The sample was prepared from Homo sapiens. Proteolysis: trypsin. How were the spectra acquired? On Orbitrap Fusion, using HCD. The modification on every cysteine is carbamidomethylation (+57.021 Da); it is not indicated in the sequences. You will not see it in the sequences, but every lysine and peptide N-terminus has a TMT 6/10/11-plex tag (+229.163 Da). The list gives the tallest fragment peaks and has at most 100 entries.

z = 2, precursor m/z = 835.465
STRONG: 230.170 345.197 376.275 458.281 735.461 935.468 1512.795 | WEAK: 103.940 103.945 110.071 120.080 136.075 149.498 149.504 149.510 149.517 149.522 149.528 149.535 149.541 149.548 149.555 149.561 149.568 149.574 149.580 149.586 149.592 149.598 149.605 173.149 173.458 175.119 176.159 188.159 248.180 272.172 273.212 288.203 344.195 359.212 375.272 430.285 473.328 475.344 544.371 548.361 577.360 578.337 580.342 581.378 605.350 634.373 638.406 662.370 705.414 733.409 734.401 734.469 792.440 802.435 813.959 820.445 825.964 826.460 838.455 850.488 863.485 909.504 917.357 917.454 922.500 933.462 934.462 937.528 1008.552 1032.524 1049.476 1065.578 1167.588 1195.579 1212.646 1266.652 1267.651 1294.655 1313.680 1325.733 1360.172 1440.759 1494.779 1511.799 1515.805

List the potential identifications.
1. DIFGASDPYVK [near certain, 99%]

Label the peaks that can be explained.
376.275 y1; 475.344 y2; 638.406 y3; 735.461 y4; 850.488 y5; 937.528 y6; 1008.552 y7; 1065.578 y8; 1212.646 y9; 1325.733 y10; 345.197 b1; 458.281 b2; 605.350 b3; 662.370 b4; 733.409 b5; 820.445 b6; 935.468 b7; 1032.524 b8; 1195.579 b9; 1294.655 b10; 802.435 b6-H2O; 917.454 b7-H2O; 430.285 a2; 577.360 a3; 634.373 a4; 705.414 a5; 792.440 a6; 1167.588 a9; 1266.652 a10; 826.460 p-H2O++; 120.080 Imm-F; 136.075 Imm-Y; 230.170 tag ion; 1267.651 a10 isotope